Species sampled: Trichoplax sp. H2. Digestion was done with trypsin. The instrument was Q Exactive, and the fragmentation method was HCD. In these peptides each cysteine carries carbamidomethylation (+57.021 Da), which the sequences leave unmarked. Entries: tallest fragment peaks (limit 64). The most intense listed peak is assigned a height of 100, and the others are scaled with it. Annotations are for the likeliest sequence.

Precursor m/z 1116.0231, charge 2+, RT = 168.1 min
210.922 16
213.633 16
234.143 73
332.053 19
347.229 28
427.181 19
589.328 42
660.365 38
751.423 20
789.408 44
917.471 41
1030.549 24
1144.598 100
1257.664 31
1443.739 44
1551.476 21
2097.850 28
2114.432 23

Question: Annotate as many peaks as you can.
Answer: y2 +SK = 234.14, y3 +I = 347.23, y5 +NQ = 589.33, y6 +A = 660.37, y7 +E = 789.41, y8 +Q = 917.47, y9 +I = 1030.55, y10 +N = 1144.60, y11 +I = 1257.66, y13 +GE = 1443.74, b4-H2O = 427.18

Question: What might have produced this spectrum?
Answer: EVDTNNDGEINIQEANQISK (99%)

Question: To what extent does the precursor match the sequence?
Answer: We calculate m/z 1116.0248, so the error is -1.5 ppm.

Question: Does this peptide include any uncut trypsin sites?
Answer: None.